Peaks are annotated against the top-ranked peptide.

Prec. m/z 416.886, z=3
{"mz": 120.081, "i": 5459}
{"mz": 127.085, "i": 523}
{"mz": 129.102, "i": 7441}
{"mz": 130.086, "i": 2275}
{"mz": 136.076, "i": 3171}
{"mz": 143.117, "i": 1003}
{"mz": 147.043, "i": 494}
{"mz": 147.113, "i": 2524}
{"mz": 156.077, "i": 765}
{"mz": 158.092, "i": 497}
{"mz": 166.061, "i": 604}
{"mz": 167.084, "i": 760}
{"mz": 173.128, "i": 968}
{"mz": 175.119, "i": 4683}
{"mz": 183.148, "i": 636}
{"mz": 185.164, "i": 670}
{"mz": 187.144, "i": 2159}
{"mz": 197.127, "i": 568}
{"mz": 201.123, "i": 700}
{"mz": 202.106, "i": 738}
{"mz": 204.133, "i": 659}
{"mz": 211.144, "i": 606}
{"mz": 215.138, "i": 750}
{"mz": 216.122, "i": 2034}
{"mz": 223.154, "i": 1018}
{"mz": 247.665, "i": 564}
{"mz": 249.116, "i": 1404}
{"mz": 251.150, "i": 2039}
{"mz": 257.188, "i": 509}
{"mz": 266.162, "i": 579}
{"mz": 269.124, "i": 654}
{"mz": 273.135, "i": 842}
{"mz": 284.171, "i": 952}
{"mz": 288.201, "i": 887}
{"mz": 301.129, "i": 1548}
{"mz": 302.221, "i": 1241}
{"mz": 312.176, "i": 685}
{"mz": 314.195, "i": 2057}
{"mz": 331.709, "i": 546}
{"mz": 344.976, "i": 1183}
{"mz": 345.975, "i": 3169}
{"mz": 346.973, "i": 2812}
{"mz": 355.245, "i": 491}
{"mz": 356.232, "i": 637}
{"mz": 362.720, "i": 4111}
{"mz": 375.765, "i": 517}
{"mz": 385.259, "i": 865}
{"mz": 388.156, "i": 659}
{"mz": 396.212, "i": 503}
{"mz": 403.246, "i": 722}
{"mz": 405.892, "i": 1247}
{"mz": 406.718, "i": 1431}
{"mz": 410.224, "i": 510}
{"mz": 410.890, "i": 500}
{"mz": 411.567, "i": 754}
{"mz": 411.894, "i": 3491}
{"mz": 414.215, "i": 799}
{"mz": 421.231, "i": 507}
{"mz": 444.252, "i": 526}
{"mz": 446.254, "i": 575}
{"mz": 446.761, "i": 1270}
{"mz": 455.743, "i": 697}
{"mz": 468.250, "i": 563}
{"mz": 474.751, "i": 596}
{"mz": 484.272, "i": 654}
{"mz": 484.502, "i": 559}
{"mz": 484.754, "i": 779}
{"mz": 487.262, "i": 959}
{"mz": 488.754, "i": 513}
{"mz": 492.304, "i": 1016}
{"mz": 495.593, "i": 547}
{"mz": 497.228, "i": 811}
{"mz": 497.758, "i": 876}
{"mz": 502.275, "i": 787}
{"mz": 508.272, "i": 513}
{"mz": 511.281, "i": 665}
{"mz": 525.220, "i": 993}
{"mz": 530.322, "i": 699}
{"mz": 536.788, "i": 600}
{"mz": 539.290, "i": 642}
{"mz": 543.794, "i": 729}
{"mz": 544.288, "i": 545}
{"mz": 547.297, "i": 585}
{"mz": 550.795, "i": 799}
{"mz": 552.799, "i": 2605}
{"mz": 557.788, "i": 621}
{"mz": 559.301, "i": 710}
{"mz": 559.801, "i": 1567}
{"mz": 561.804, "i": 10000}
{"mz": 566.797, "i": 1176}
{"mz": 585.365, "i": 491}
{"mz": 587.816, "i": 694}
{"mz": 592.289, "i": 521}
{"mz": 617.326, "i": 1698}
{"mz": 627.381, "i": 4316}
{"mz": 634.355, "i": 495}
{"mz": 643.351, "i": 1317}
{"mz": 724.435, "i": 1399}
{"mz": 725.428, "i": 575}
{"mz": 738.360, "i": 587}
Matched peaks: 175.119 is y1 +R, 627.381 is y5, 314.195 is y5 2+, 724.435 is y6 +P, 362.720 is y6 2+, 301.129 is b2 +HY, 388.156 is b3 +S, 525.220 is b4 +H, 158.092 is y1-NH3, 547.297 is y9-H2O 2+, 273.135 is a2, 497.228 is a4, 136.076 is immonium Y
Best match: HYSHPPLLER
How sure: very high
Other contenders: none found
Mods: none
Formula: C57H85N17O15
Theoretical neutral mass: 1247.6411 Da
Explained intensity: 20%
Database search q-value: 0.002
From protein: CAAX prenyl protease 1 homolog (ZMPSTE24, O75844)
Residues: 456-465
Taxon: Homo sapiens
Observed mass: 1247.636 Da
Cleavage: one end was not made by the enzyme

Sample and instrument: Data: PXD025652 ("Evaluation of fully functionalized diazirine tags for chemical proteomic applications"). The analysed material came from Homo sapiens. The peptides come from proteins digested with trypsin. For these measurements the instrument was Orbitrap Fusion Lumos and fragmentation was done by HCD.